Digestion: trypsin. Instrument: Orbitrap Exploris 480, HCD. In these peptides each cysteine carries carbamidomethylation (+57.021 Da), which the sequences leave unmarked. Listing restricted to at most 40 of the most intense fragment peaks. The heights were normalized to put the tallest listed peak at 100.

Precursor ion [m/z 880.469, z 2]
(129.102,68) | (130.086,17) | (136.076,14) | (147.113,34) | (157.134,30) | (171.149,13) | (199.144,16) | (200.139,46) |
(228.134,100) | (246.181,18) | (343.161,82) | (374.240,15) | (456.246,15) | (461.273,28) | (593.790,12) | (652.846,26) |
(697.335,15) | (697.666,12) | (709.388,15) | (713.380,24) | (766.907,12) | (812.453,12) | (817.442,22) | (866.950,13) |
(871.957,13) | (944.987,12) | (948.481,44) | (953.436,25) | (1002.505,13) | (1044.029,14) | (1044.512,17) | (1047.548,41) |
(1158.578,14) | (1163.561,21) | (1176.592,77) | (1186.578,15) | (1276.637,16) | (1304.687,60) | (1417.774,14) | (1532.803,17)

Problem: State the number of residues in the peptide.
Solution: It has 16 residues.

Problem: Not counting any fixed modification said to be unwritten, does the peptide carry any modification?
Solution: The answer is no.

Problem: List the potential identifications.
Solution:
1. NLDIKEVMNEISGAVK	99%

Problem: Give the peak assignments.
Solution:
228.134,b2
343.161,b3
1176.592,y11
129.102,y1-H2O
1304.687,y12
200.139,a2
948.481,y9
1047.548,y10
147.113,y1
461.273,y5
652.846,y12++
713.380,b6
817.442,y8
246.181,y2
1532.803,y14
130.086,y1-NH3
456.246,b4
709.388,y13++
374.240,y4
1186.578,b10
1158.578,y11-H2O
1417.774,y13
871.957,p-NH3++
766.907,y14++
593.790,b10++
812.453,b7

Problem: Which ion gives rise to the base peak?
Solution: The peak at m/z 228.134 is the ion b2, which here means the first 2 residues (NL), charge 1+.

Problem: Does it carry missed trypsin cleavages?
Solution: Yes, 1: after K5.

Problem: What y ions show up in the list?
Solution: y1, y2, y4, y5, y8, y9, y10, y11, y12, y13 and y14.